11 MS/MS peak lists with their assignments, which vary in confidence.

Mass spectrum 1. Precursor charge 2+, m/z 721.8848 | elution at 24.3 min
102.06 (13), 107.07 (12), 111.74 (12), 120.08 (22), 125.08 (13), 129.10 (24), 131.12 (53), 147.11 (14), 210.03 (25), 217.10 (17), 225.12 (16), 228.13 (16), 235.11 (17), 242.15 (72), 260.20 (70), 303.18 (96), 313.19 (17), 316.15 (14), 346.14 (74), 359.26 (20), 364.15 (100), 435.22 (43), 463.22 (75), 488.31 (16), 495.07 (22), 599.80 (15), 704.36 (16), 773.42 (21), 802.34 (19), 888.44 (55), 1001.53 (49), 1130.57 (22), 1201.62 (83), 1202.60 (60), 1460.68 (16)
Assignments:
102.06: Imm-E
225.12: b2-NH3
242.15: b2
303.18: y2
313.19: b3
773.42: y6
888.44: y7
1001.53: y8
1130.57: y9
1201.62: y10
Putative IDs:
1. LQAEIDNIKN(deam)QR	90%
Stretches of unproven order: L1-Q2, N7-N10, Q11-R12

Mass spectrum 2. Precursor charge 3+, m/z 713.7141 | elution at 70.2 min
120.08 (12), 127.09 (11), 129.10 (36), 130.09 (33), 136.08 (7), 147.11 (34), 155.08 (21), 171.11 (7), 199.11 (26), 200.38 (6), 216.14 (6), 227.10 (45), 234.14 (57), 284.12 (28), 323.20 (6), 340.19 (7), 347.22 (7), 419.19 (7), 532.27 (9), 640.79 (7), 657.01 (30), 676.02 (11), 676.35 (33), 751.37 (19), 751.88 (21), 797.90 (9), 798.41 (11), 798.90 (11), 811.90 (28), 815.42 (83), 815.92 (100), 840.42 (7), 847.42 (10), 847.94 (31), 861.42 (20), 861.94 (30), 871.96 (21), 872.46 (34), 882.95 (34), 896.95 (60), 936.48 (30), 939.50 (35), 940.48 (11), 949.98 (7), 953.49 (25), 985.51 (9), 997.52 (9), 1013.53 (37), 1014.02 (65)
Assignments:
120.08: Imm-F
129.10: y1-H2O
130.09: y1-NH3
136.08: Imm-Y
147.11: y1
171.11: b2
216.14: y2-H2O
234.14: y2
284.12: GPE internal
340.19: PEI internal
347.22: y3
657.01: y17 3+
676.02: y18 3+
811.90: b14 2+
815.42: y14 2+
815.92: y14 2+ 13C
861.42: b15 2+
871.96: y15 2+
872.46: y15 2+ 13C
896.95: b16 2+
936.48: y16 2+
953.49: b17 2+
1013.53: y18 2+
1014.02: y18 2+ 13C
Putative IDs:
1. LGPEIPLAMDRFPYVALSK with a sodium ion in place of a proton (+21.982 Da); the site is not settled	90%

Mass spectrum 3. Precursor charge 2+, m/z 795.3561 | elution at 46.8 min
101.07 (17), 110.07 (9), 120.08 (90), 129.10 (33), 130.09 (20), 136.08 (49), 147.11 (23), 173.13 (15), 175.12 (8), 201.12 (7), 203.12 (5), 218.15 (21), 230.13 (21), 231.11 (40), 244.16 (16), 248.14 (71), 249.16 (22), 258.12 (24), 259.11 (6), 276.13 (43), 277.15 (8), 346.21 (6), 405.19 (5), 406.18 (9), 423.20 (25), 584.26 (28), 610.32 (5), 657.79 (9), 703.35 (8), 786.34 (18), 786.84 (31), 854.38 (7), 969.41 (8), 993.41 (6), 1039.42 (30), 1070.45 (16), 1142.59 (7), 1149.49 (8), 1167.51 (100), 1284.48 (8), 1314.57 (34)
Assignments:
101.07: a1
120.08: Imm-F
129.10: y1-H2O
130.09: y1-NH3
147.11: y1
201.12: y2-NH3
218.15: y2
248.14: a2
258.12: b2-H2O
259.11: b2-NH3
276.13: b2
346.21: y4
405.19: b3-H2O
406.18: b3-NH3
423.20: b3
584.26: y11 2+
657.79: y12 2+
703.35: y7
786.34: precursor-H2O 2+
786.84: precursor-NH3 2+
854.38: y8
969.41: y9
1070.45: y10
1149.49: y11-H2O
1167.51: y11
1284.48: b11-NH3
1314.57: y12
Putative IDs:
1. QFFPTDEDEIGAAK plus a sodium ion in place of a proton (+21.982 Da), site not determined	90%

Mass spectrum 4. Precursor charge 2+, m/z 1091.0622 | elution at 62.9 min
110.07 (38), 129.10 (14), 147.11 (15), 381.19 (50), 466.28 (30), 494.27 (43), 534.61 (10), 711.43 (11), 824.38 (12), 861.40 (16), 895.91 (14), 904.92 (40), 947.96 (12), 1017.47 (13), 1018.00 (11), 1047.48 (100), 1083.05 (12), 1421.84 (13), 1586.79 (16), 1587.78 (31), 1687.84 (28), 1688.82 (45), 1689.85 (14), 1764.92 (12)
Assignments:
110.07: Imm-H
129.10: a2
147.11: y1
381.19: b4
494.27: b5
824.38: b9
861.40: b17 2+
895.91: b18-H2O 2+
904.92: b18 2+
1018.00: b20 2+
1586.79: y15
1687.84: y16
Putative IDs:
1. VGSHITGGDIYGIVSENSLIK with a sodium ion in place of a proton (+21.982 Da) (unlocalised)	40%
2. other	60%

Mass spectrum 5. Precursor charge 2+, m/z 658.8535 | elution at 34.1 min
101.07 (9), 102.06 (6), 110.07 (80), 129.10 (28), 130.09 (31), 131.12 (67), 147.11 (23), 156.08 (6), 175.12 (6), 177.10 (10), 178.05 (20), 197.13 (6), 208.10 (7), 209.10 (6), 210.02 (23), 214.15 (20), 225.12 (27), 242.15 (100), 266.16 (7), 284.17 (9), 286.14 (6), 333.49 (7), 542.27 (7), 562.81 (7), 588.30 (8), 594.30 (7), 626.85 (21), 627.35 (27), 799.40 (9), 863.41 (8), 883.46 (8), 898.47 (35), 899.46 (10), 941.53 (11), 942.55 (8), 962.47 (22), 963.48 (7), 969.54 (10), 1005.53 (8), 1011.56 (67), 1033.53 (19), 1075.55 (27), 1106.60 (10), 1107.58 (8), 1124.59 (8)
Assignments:
101.07: Imm-Q
110.07: Imm-H
129.10: y1-H2O
130.09: y1-NH3
147.11: y1
209.10: AH internal
214.15: a2
225.12: b2-NH3
242.15: b2
266.16: y2-H2O
284.17: y2
588.30: b5-NH3
626.85: precursor-CH4SO 2+
627.35: precursor-CH4SO 2+ 13C
799.40: y7-CH4SO
863.41: y7
898.47: y8-CH4SO
962.47: y8
1005.53: a9
1011.56: y9-CH4SO
1033.53: b9
1075.55: y9
Putative IDs:
1. LQIVEM(ox)PLAHK and a sodium ion in place of a proton (+21.982 Da), position not fixed by the fragments	85%
2. other	15%

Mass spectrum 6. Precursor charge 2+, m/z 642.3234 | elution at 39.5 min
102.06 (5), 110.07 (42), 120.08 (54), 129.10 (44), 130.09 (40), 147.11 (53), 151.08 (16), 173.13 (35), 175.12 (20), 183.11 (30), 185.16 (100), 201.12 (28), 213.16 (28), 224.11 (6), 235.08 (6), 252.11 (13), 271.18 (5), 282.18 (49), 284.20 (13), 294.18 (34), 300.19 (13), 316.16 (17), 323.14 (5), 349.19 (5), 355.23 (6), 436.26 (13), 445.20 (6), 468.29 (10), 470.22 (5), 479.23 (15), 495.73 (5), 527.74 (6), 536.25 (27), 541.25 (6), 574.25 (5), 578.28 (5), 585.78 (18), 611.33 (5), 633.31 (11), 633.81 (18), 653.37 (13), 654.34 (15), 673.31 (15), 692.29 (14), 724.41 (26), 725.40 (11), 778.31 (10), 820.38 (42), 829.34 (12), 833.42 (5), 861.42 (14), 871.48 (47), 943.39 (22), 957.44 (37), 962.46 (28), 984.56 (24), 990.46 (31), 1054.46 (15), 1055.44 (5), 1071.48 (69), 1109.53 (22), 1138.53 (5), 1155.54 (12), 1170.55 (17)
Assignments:
102.06: Imm-E
110.07: Imm-H
120.08: Imm-F
129.10: y1-H2O
130.09: y1-NH3
147.11: y1
185.16: a2
213.16: b2
224.11: NH-CO internal
252.11: NH internal
294.18: y2
445.20: y3
470.22: y7-H2O 2+
479.23: y7 2+
495.73: b8 2+
527.74: y8-NH3 2+
536.25: y8 2+
574.25: y4
585.78: y9 2+
611.33: b5
633.31: precursor-H2O 2+
633.81: precursor-NH3 2+
673.31: y5
820.38: y6
957.44: y7
962.46: a8
990.46: b8
1054.46: y8-NH3
1071.48: y8
1170.55: y9
Putative IDs:
1. LVNHFVEEFK, carrying a sodium ion in place of a proton (+21.982 Da) at an undetermined site	90%

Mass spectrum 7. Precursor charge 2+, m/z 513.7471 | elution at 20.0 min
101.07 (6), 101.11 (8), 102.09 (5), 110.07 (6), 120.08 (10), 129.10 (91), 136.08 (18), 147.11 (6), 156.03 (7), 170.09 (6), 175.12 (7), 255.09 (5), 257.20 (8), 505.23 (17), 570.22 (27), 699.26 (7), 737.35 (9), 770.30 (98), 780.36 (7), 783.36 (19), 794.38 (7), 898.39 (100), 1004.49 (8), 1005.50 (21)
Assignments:
101.11: a1
175.12: y1
257.20: b2
505.23: precursor-NH3 2+
737.35: b6
770.30: y6
898.39: y7
Putative IDs:
1. KKDDEVDR plus a sodium ion in place of a proton (+21.982 Da), site not determined	75%
2. other	25%

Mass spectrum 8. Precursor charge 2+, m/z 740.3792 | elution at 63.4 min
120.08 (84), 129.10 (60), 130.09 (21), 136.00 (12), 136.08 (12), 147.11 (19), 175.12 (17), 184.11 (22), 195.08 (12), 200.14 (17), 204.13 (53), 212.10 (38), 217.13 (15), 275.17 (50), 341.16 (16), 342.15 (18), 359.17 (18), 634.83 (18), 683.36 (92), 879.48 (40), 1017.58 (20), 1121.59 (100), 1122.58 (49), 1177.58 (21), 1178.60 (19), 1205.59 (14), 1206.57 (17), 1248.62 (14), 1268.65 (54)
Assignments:
120.08: Imm-F
129.10: y1-H2O
130.09: y1-NH3
147.11: y1
184.11: a2
195.08: b2-NH3
204.13: y2
212.10: b2
275.17: y3
342.15: b3-NH3
359.17: b3
634.83: y13 2+
683.36: y14 2+
879.48: y9
1121.59: y12
1205.59: b12
1268.65: y13
Putative IDs:
1. NPFGNAGLLLGEAGK plus a sodium ion in place of a proton (+21.982 Da), site not determined	90%

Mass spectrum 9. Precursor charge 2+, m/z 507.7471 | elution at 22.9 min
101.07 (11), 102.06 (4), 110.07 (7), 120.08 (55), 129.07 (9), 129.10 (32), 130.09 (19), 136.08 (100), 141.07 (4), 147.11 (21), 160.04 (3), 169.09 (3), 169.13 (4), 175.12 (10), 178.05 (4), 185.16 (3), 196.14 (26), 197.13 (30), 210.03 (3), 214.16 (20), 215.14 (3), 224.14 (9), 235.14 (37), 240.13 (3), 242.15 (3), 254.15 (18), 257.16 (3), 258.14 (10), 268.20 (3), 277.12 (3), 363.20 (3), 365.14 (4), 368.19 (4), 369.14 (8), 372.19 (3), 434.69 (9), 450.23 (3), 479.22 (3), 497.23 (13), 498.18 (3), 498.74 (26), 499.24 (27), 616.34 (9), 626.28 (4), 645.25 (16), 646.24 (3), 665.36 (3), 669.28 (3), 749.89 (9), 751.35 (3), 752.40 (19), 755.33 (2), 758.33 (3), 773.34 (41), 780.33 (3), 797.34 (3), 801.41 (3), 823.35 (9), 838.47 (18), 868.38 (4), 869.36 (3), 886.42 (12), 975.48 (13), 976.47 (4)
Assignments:
101.07: a1
102.06: Imm-E
120.08: Imm-F
129.10: y1-H2O
130.09: y1-NH3
147.11: y1
214.16: a2
224.14: b2-H2O
242.15: b2
372.19: b3-NH3
479.22: y4-H2O
497.23: y4
498.74: precursor-H2O 2+
626.28: y5
669.28: b5
755.33: y6-H2O
773.34: y6
797.34: b6
868.38: b7
886.42: y7
Putative IDs:
1. QLFEEQAK, carrying a sodium ion in place of a proton (+21.982 Da) at an undetermined site	90%

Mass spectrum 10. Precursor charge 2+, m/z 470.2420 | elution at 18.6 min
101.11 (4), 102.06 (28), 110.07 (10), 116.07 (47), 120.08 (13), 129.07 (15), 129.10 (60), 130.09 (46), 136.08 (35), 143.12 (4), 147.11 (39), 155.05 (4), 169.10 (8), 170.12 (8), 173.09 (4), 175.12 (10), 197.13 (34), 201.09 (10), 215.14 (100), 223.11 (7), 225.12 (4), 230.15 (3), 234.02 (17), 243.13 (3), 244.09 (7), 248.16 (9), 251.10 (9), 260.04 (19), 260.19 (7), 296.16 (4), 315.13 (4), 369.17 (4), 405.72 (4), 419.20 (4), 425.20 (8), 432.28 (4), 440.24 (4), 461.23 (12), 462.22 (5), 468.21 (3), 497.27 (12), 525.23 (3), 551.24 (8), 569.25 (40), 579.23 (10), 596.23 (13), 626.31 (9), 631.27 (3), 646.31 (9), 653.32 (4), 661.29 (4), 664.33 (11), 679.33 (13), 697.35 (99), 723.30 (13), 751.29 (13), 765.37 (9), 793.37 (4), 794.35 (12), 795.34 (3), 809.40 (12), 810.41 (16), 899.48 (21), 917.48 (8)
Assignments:
101.11: Imm-K
102.06: a1
129.10: y1-H2O
130.09: y1-NH3
147.11: y1
215.14: a2
225.12: b2-H2O
230.15: y2-H2O
243.13: b2
248.16: y2
296.16: b3-H2O
405.72: y7 2+
461.23: precursor-H2O 2+
551.24: a5
579.23: b5
626.31: y5
697.35: y6
765.37: a7
793.37: b7
Putative IDs:
1. EIAENITK, carrying a sodium ion in place of a proton (+21.982 Da) at an undetermined site	90%

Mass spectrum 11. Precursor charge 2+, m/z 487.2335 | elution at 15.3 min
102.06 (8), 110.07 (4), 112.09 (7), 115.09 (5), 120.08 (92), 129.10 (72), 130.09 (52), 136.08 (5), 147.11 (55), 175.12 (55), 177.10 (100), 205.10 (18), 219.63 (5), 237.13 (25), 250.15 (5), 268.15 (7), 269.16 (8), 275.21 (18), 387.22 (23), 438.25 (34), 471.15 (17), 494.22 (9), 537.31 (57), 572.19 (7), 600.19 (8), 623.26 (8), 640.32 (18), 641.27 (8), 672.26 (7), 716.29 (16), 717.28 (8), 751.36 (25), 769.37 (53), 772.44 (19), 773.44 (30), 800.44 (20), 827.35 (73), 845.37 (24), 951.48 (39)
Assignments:
102.06: Imm-E
120.08: Imm-F
129.10: y1-H2O
130.09: y1-NH3
147.11: y1
177.10: a2
205.10: b2
275.21: y2
471.15: b4
494.22: D(na)EVK internal
572.19: a5
600.19: b5
640.32: y5
751.36: y6-H2O
769.37: y6
827.35: b7
Putative IDs:
1. GFEDEVKK and a sodium ion in place of a proton (+21.982 Da), position not fixed by the fragments	90%

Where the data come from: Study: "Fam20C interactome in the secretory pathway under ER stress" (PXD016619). The biological material was derived from Homo sapiens. Experimental condition: strain: HepG2; material: cells; genotype: FLAG-tagged Fam20C overexpression; extract: anti-FLAG immunoprecipitation, in-gel digest. The proteins were cleaved with trypsin. Setup: Q Exactive, HCD.